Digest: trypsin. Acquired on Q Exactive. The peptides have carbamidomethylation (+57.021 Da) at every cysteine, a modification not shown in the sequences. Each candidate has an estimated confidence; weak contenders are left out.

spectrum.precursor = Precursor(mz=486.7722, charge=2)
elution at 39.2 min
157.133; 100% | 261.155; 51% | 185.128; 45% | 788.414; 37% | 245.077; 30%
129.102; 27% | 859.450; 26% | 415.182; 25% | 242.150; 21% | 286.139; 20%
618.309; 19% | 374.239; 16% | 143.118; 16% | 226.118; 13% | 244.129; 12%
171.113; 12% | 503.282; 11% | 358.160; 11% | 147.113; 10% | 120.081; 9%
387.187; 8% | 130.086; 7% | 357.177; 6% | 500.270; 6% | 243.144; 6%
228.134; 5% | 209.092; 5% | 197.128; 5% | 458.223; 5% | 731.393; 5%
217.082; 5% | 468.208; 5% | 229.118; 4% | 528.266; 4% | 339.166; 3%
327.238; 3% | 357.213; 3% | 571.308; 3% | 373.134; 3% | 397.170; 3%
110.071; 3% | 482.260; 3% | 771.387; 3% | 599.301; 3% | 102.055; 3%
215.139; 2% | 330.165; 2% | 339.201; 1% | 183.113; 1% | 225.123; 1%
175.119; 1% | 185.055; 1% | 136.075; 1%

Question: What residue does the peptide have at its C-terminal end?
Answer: Lysine (K)

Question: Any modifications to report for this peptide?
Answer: No, nothing to report.

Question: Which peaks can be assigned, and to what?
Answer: 147.113 (y1) | 261.155 (y2) | 374.239 (y3) | 503.282 (y4) | 618.309 (y5) | 731.393 (y6) | 788.414 (y7) | 859.450 (y8) | 185.128 (b2) | 242.150 (b3) | 599.301 (b6) | 129.102 (y1-18) | 130.086 (y1-17) | 243.144 (y2-18) | 244.129 (y2-17) | 357.213 (y3-17) | 771.387 (y7-17) | 157.133 (a2) | 571.308 (a6) | 143.118 (internal-GL-28) | 171.113 (internal-GL) | 217.082 (internal-DE-28) | 228.134 (internal-IN) | 229.118 (internal-LD) | 245.077 (internal-DE) | 286.139 (internal-GLD) | 339.166 (internal-EIN-18) | 357.177 (internal-EIN) | 358.160 (internal-LDE) | 415.182 (internal-GLDE) | 102.055 (imm(E))

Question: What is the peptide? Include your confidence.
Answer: LAGLDEINK (confident)

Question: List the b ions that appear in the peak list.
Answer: b2, b3 and b6.